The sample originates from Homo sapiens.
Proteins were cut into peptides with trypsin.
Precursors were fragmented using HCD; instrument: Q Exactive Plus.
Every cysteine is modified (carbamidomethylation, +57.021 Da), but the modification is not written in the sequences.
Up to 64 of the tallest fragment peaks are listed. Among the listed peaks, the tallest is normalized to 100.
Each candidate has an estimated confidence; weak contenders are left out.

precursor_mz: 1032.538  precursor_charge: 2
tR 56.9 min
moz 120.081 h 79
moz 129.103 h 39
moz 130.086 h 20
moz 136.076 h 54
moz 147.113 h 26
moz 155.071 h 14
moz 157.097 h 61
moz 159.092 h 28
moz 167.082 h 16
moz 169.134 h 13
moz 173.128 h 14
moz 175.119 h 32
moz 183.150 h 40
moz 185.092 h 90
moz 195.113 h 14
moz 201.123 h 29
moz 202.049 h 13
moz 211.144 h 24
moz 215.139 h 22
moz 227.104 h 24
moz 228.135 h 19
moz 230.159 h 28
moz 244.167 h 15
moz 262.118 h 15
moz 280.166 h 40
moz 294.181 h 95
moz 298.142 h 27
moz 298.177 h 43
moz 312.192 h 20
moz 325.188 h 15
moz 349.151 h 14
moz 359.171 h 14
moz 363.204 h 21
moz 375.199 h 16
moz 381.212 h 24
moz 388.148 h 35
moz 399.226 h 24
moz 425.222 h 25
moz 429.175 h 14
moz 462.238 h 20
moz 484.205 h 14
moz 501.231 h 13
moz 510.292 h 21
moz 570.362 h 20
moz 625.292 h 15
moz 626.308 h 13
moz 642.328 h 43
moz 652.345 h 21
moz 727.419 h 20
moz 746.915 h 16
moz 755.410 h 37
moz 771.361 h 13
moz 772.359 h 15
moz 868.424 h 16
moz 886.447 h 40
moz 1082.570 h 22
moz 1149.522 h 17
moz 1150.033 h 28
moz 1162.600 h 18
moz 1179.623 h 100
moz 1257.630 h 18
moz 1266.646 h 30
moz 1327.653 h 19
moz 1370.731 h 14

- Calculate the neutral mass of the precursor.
  Computed: 2063.061 Da. Method: (m/z − 1.00728) × 2.

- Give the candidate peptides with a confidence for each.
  {"SPITGNDLSPPVSFNLMFK": "90%"}

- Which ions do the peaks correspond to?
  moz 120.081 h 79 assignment imm F
moz 129.103 h 39 assignment y_1-H2O
moz 130.086 h 20 assignment y_1-NH3
moz 136.076 h 54 assignment unknown
moz 147.113 h 26 assignment y_1
moz 155.071 h 14 assignment unknown
moz 157.097 h 61 assignment a_2
moz 159.092 h 28 assignment unknown
moz 167.082 h 16 assignment b_2-H2O
moz 169.134 h 13 assignment unknown
moz 173.128 h 14 assignment int LS-CO
moz 175.119 h 32 assignment unknown
moz 183.150 h 40 assignment int PI-CO
moz 185.092 h 90 assignment b_2
moz 195.113 h 14 assignment int PP
moz 201.123 h 29 assignment int LS
moz 202.049 h 13 assignment unknown
moz 211.144 h 24 assignment int PI
moz 215.139 h 22 assignment int IT
moz 227.104 h 24 assignment unknown
moz 228.135 h 19 assignment int NL
moz 230.159 h 28 assignment unknown
moz 244.167 h 15 assignment unknown
moz 262.118 h 15 assignment int FN
moz 280.166 h 40 assignment b_3-H2O
moz 294.181 h 95 assignment y_2
moz 298.142 h 27 assignment unknown
moz 298.177 h 43 assignment b_3
moz 312.192 h 20 assignment int PIT
moz 325.188 h 15 assignment unknown
moz 349.151 h 14 assignment int SFN
moz 359.171 h 14 assignment unknown
moz 363.204 h 21 assignment unknown
moz 375.199 h 16 assignment int FNL
moz 381.212 h 24 assignment b_4-H2O
moz 388.148 h 35 assignment int TGND
moz 399.226 h 24 assignment b_4
moz 425.222 h 25 assignment y_3
moz 429.175 h 14 assignment unknown
moz 462.238 h 20 assignment int SFNL
moz 484.205 h 14 assignment unknown
moz 501.231 h 13 assignment unknown
moz 510.292 h 21 assignment unknown
moz 570.362 h 20 assignment unknown
moz 625.292 h 15 assignment unknown
moz 626.308 h 13 assignment unknown
moz 642.328 h 43 assignment int PPVSFN
moz 652.345 h 21 assignment y_5
moz 727.419 h 20 assignment unknown
moz 746.915 h 16 assignment unknown
moz 755.410 h 37 assignment unknown
moz 771.361 h 13 assignment unknown
moz 772.359 h 15 assignment unknown
moz 868.424 h 16 assignment unknown
moz 886.447 h 40 assignment y_7
moz 1082.570 h 22 assignment y_9
moz 1149.522 h 17 assignment unknown
moz 1150.033 h 28 assignment unknown
moz 1162.600 h 18 assignment y_10-NH3
moz 1179.623 h 100 assignment y_10
moz 1257.630 h 18 assignment unknown
moz 1266.646 h 30 assignment y_11
moz 1327.653 h 19 assignment unknown
moz 1370.731 h 14 assignment unknown